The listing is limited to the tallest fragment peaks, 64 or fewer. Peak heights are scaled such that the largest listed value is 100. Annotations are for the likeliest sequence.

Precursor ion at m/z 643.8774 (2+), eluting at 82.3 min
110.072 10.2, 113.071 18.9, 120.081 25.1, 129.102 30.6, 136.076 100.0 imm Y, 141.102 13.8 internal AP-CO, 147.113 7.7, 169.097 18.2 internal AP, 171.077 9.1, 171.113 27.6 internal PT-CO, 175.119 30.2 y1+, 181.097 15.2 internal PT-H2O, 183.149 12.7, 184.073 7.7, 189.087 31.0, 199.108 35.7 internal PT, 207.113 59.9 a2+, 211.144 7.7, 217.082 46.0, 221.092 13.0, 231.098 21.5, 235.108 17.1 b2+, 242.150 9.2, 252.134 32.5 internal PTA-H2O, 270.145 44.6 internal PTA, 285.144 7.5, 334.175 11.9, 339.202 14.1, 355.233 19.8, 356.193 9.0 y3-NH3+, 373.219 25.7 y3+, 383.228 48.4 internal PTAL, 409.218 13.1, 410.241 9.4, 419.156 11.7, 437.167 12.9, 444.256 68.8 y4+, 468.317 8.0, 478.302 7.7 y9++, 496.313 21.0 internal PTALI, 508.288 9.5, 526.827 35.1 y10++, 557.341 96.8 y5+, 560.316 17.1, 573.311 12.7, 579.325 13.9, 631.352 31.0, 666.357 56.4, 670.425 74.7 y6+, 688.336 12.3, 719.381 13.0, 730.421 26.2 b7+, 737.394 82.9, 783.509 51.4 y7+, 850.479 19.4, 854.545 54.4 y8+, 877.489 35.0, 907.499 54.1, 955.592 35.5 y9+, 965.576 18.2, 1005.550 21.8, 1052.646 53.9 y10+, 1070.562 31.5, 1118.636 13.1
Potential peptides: {"AYPTALILAPTR": "99%"}
Chemical formula: C60H99N15O16
Bond coverage: 9 of 11
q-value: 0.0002
Source protein: RNA helicase (A0A0F7SFG0)
Protein's organism: Phaffia rhodozyma
Order taken from the database: A1-Y2, P10-T11

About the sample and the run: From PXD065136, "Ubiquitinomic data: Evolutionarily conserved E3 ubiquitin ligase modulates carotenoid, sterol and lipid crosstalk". Derived from Phaffia rhodozyma. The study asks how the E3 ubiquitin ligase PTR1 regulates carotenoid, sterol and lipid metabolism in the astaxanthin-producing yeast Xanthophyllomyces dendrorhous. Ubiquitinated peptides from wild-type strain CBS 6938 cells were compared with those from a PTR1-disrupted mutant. Sample conditions: strain: CBS 6938; genotype: wild type; material: cells; time: 12 h culture; extract: K-ε-GG ubiquitin remnant peptide enrichment. The proteins were cleaved with trypsin. Fragment spectra were generated by HCD and measured on Q Exactive HF-X.